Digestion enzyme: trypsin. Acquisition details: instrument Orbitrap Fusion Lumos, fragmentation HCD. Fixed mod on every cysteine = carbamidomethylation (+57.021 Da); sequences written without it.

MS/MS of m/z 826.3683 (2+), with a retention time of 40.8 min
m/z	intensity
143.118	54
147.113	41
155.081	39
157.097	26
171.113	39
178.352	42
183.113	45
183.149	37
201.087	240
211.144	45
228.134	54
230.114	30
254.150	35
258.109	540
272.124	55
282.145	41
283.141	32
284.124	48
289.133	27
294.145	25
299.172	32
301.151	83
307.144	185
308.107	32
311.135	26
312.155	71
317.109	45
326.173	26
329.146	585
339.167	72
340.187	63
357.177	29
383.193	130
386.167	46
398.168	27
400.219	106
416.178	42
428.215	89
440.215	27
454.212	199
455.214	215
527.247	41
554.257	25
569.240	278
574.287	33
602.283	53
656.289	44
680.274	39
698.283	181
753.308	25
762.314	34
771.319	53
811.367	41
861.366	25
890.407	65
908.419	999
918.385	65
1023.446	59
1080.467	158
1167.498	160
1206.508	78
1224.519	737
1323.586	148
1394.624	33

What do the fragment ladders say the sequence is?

At charge 2+, a precursor m/z of 826.3683 gives a neutral mass of 1650.722 Da.

y series from the C-terminal end, starting value H2O + H+ (19.018):
y1 147.113: +128.095 = K
y2 307.144: +160.031 = C(+57.02)
y3 454.212: +147.068 = F
y4 569.240: +115.028 = D
y5 698.283: +129.043 = E
y6 811.367: +113.084 = L/I
y7 908.419: +97.052 = P
y8 1023.446: +115.027 = D
y9 1080.467: +57.021 = G
y10 1167.498: +87.031 = S
y11 1224.519: +57.021 = G
y12 1323.586: +99.067 = V
y13 1394.624: +71.038 = A
Step from the last y ion to MH+: 257.11 = a gap that fits A + W, or E + Q (order open)

b fragments, read from the N-terminus, starting with one proton (1.007):
b 258.109: +257.102 = a gap that fits A + W, or C(+57.02) + P, or E + Q (order open)
b 329.146: +71.037 = A
b 428.215: +99.069 = V

Combined: [gap 257.102]AVGSGDPLEDFCK. These steps give only the mass of each gap. Leu and Ile weigh the same, so both are written L.

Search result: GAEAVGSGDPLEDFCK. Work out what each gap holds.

- GAE: calculated 257.101, observed 257.102
Peptide mass: 1650.720 Da (calculated).

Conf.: confident, 99%
Identified fragments:
mz,ion
143.118,internal-AV-CO
147.113,y1
157.097,internal-VG
171.113,internal-AV
183.149,internal-PL-CO
201.087,internal-AE
211.144,internal-PL
228.134,internal-AVG
230.114,a3
258.109,b3
272.124,internal-AEA
289.133,y2-H2O
301.151,a4
307.144,y2
308.107,internal-FC
311.135,b4-H2O
317.109,internal-GSGD
326.173,internal-DPL
329.146,b4
340.187,internal-PLE
357.177,internal-EAVG
383.193,internal-GDPL
400.219,a5
428.215,b5
454.212,y3
455.214,internal-DPLE
554.257,b7-H2O
569.240,y4
602.283,internal-PLEDF
680.274,y5-H2O
698.283,y5
762.314,internal-PLEDFC
811.367,y6
890.407,y7-H2O
908.419,y7
1023.446,y8
1080.467,y9
1167.498,y10
1206.508,y11-H2O
1224.519,y11
1323.586,y12
1394.624,y13